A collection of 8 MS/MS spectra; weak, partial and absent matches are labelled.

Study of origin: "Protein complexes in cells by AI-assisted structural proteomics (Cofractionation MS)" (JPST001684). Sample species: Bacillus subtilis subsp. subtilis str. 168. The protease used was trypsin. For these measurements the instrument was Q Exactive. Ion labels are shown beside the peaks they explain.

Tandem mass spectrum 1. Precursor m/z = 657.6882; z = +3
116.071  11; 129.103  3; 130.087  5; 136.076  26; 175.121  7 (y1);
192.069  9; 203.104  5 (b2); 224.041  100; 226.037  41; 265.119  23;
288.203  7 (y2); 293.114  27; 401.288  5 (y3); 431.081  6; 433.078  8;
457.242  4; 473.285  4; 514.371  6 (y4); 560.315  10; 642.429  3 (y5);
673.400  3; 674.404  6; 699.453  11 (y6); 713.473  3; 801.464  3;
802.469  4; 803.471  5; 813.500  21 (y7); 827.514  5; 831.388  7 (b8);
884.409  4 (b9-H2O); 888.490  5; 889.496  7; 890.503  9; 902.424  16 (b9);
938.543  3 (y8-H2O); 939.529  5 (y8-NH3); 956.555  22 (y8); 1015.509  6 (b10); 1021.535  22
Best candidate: TTDQKGEAAIE(+14.02)NGQLILR [90%]

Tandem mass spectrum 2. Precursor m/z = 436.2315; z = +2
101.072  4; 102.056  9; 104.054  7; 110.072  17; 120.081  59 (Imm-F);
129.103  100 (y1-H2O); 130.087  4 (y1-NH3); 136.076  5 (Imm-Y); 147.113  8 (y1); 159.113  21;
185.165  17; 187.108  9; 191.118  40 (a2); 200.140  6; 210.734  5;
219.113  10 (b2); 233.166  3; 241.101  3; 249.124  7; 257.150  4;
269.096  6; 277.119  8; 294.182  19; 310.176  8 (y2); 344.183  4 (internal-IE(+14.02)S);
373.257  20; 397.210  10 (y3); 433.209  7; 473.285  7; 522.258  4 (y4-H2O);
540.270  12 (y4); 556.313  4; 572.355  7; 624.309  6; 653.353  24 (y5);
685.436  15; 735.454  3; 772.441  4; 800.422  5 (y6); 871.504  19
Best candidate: AFIE(+14.02)SYK [90%]

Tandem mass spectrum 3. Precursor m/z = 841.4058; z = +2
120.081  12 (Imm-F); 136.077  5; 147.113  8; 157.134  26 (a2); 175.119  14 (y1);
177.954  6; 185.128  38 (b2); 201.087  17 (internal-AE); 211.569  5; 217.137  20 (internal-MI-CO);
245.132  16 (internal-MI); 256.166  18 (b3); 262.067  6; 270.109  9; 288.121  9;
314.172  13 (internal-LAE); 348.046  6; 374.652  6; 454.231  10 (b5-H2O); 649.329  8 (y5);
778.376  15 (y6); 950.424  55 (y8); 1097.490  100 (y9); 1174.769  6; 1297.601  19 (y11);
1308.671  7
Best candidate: ALAESIFGDEE(+14.02)SMIR [80%] / ALAESIFGDE(+14.02)ESMIR [5%]
These differ only in where the modification sits.

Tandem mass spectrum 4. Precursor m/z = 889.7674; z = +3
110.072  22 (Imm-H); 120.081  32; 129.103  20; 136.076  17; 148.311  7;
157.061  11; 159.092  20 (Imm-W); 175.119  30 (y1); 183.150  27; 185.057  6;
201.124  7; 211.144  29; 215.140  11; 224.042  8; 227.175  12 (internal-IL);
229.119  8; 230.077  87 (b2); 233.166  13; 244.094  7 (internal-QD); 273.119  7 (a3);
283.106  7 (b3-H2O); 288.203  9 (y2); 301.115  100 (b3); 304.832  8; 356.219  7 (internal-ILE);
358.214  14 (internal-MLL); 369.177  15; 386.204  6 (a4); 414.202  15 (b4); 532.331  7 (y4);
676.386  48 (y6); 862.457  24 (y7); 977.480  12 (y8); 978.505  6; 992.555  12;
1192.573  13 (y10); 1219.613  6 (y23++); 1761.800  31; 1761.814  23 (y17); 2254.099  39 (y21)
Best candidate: NN(+0.98)AILELHPGAGGTESQDWGSMLLR [50%] / N(+0.98)NAILELHPGAGGTESQDWGSMLLR [40%]
These differ only in where the modification sits.

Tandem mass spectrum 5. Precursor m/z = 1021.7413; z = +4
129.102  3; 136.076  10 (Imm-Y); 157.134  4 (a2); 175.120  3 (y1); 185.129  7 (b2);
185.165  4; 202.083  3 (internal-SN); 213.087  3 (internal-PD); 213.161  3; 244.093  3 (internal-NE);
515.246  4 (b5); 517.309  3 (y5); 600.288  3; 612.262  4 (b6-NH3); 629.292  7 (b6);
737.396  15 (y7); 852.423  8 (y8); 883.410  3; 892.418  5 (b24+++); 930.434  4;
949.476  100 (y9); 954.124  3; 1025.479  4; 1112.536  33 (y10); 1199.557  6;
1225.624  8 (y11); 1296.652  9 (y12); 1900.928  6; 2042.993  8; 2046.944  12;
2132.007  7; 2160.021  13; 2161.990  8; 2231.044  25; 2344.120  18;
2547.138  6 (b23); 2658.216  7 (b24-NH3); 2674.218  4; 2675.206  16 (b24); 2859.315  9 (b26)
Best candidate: LASNENPYGC[+71.0371]SEAAKEALHHEIQ[-17.0265]QLALYPDGYSAALR [15%] / LASNENPYGC[+71.0371]SEAAKEALHHEIQQ[-17.0265]LALYPDGYSAALR [10%] / LASNEN[-17.0265]PYGC[+71.0371]SEAAKEALHHEIQQLALYPDGYSAALR [5%]
These differ only in where the modification sits.

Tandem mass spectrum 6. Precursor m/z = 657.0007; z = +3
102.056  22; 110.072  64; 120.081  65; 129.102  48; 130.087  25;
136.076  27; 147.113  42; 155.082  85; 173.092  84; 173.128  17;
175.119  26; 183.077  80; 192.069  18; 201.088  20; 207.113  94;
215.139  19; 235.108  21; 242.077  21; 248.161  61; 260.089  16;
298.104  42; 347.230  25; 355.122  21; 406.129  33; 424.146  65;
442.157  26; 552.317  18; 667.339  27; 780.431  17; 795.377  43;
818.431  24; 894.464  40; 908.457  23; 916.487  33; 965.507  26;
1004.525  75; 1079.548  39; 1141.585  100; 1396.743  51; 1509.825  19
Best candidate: not identified

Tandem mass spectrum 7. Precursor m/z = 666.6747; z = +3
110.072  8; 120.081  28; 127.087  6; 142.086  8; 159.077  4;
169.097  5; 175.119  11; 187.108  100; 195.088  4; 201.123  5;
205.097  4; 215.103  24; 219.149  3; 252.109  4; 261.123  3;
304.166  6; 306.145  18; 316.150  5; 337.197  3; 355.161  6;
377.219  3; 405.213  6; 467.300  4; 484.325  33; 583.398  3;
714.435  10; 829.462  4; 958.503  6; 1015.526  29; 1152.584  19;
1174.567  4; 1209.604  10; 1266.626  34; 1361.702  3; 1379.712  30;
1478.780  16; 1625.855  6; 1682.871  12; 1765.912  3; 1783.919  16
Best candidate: unassigned

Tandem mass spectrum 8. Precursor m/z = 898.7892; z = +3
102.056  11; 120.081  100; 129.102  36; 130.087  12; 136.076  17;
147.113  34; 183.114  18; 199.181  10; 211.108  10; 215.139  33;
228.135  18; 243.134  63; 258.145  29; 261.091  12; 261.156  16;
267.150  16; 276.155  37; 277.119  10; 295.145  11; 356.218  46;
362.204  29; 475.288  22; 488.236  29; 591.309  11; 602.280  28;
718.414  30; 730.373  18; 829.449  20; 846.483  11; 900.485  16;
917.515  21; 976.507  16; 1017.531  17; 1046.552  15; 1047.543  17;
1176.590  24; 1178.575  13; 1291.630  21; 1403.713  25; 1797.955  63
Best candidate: none found